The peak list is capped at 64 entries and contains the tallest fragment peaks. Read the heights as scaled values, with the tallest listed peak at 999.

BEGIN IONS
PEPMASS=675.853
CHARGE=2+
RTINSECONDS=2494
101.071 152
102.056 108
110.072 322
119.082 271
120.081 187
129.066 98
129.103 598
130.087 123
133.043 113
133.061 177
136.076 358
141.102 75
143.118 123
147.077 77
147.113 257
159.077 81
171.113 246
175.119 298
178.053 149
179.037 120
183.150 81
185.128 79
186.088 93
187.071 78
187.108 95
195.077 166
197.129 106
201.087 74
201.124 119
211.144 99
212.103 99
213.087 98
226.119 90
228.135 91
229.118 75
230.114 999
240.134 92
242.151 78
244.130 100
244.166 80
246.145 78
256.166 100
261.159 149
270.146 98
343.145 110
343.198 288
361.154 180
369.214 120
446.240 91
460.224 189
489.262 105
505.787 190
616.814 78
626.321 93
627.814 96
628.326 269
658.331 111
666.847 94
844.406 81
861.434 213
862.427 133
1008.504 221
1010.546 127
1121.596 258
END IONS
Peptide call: TQLFDEKDLNK, probability 0.99
Modified residues: none; Bonds covered: 6 of 10; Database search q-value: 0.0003; Observed mass: 1349.691 Da; Stretches of unproven order: T1-Q2, D5-K7, D8-L9
Interpreted peaks: 101.071 is imm Q, 102.056 is imm E, 120.081 is imm F, 129.103 is y1-H2O, 130.087 is y1-NH3, 147.113 is y1, 212.103 is b2-H2O, 213.087 is b2-NH3, 230.114 is b2, 244.130 is y2-NH3, 261.159 is y2, 343.198 is b3, 489.262 is y4, 616.814 is y10-NH3++, 666.847 is p-H2O++, 861.434 is y7, 862.427 is b7, 1008.504 is y8, 1121.596 is y9

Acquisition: The protein sample was treated with trypsin for digestion. These are HCD spectra acquired on Q Exactive.